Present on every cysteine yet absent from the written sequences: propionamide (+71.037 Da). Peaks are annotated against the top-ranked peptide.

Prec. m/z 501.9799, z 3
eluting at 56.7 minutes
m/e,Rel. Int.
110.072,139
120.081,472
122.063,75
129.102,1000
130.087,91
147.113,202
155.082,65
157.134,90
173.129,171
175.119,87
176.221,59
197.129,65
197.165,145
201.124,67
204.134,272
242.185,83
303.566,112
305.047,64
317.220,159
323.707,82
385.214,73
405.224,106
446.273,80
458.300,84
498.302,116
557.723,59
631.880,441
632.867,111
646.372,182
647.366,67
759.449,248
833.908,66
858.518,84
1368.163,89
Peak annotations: 147.11 y1; 204.13 y2; 317.22 y3; 646.37 y6; 759.45 y7; 858.52 y8; 498.30 y9++; 631.88 y12++; 242.19 b2; 323.71 b6++; 129.10 y1-H2O; 130.09 y1-NH3; 405.22 int. PGIH; 110.07 immonium H
Plausible peptides:
1. KIPGIHVLSLEIGK	0.99
PTMs: none; Molecular formula: C70H122N18O18; Calculated monoisotopic mass: 1502.9184 Da; Mass error: -0.4 ppm; Share of listed intensity explained: 60%; Precursor neutral mass: 1502.918 Da; Order taken from the database: K1-I2, P3-I5, S9-E11

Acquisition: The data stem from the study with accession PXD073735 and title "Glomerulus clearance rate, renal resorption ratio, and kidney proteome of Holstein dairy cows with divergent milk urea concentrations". The sample analysed here came from Bos taurus. Peptides were generated by digestion with trypsin. Spectrometer: Q Exactive HF.